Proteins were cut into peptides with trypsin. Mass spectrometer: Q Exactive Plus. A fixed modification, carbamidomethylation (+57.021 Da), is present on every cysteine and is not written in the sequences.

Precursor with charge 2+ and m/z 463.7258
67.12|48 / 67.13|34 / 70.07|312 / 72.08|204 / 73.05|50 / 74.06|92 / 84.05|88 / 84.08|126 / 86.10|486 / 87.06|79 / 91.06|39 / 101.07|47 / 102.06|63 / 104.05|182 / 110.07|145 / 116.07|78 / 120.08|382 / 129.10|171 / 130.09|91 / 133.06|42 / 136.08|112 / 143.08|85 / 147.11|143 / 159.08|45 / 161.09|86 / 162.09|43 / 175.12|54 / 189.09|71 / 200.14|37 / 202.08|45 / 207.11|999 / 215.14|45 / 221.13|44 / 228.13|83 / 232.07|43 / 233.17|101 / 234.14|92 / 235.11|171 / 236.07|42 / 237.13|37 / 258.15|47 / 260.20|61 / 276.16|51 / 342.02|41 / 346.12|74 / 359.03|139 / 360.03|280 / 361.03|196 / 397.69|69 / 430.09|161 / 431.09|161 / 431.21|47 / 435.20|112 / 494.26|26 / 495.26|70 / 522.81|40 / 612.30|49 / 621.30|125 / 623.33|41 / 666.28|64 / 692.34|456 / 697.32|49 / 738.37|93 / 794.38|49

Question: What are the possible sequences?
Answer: SFACNISK
Confidence: 95%
Also possible: nothing close

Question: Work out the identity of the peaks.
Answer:
- 84.08: immonium K-NH3
- 86.10: immonium L/I
- 87.06: immonium N
- 120.08: immonium F
- 129.10: y1-H2O
- 130.09: y1-NH3
- 147.11: y1
- 207.11: a2
- 234.14: y2
- 235.11: b2
- 346.12: ACN internal
- 621.30: y5
- 692.34: y6

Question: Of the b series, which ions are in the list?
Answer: b2.

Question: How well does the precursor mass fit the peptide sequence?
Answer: Error +4.6 ppm vs. calculated m/z 463.7237.

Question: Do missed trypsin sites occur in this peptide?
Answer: Missed sites: 0.

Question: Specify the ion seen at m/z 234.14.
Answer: The peak at m/z 234.14 comes from y2, that is, the last 2 residues (SK), charge 1+.